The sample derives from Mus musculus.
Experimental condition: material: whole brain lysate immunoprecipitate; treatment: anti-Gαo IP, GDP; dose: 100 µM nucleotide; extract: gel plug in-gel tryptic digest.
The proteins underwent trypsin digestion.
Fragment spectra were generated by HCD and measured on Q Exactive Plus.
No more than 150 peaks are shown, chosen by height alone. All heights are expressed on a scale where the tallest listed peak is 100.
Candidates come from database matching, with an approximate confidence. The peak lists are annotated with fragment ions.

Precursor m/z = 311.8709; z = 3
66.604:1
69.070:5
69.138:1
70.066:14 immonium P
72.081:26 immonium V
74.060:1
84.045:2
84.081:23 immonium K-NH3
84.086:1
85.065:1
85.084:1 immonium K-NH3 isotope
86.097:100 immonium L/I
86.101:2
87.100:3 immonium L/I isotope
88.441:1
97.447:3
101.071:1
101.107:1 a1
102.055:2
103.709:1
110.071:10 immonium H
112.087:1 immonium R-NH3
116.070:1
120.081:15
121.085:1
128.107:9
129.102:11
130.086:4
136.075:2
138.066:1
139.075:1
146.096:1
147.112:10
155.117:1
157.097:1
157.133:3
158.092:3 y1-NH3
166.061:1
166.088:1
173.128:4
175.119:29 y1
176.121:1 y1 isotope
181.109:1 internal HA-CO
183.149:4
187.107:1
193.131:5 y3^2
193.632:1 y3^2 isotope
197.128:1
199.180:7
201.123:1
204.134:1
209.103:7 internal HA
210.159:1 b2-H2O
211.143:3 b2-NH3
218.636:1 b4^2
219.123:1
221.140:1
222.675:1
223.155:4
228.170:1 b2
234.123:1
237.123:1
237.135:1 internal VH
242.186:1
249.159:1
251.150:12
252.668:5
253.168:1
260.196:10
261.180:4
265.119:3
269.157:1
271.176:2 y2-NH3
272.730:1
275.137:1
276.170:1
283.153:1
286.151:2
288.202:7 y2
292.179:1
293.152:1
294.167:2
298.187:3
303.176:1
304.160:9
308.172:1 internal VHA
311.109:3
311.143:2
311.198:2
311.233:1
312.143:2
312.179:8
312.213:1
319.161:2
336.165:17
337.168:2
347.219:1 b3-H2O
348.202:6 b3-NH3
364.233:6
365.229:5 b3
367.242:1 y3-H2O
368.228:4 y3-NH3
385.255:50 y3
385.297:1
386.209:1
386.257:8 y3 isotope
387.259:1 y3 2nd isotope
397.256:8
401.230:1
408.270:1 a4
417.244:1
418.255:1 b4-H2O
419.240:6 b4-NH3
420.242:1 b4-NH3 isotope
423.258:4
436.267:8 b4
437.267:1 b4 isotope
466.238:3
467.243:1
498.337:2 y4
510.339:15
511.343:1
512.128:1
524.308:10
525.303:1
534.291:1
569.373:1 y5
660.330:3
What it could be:
  KVHAIPLR (prob. 99%)
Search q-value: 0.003
Neutral mass: 932.591 Da
Order not shown by the fragments: K1-V2